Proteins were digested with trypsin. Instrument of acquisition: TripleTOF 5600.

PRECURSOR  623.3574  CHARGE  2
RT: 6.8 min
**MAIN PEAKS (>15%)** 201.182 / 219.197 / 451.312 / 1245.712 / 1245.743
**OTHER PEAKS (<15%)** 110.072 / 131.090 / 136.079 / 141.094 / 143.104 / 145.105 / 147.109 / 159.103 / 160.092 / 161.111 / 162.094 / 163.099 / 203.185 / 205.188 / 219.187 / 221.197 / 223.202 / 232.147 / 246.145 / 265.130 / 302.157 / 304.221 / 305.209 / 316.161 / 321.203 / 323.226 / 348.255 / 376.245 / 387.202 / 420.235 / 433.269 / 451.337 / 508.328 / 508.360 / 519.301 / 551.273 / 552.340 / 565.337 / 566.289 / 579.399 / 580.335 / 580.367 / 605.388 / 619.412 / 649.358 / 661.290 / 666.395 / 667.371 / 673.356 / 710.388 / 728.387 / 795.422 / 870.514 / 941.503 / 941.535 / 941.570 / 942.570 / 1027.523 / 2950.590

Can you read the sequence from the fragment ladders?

The neutral mass calculated from the precursor m/z 623.3574 and charge 2+ is 1244.700 Da.

Reading the y ions from the C-terminus, with water plus a proton (19.018) as the start:
y1 451.312: +432.294 = K(+304.21)
y2 508.328: +57.016 = G
y4 666.395: +158.067 = a gap, perhaps A + S, or G + T
Remaining mass between the last y ion and MH+: 579.31 = a gap, perhaps F + Q, or M(+15.99) + Q, after taking off the terminal +304.21

Stepping through the b ions from the N-terminus, beginning from a proton (1.007):
b1 376.245: +375.238 = A with the terminal +304.21
b2 433.269: +57.024 = G
b3 580.335: +147.066 = F
b4 667.371: +87.036 = S
b 795.422: +128.051 = a gap, perhaps Q, or A + G
From: last b ion; to: whole peptide (MH+ - H2O); difference: 432.27 = K(+304.21)

Across the two ladders, b 667.371 to the complement of y 508.328: 71.02 = A

Spectrum assigned to [iTRAQ8plex]-AGFSAGK[iTRAQ8plex] (calc. 1244.734 Da).

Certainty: 0.99
Fragment matches: 305.21 (whole tag) | 348.26 (a1) | 376.25 (b1) | 433.27 (b2) | 451.31 (y1) | 508.33 (y2) | 552.34 (a3) | 580.34 (b3) | 649.36 (b4-H2O) | 666.40 (y4) | 667.37 (b4) | 795.42 (b6) | 870.51 (y6) | 1245.74 (precursor)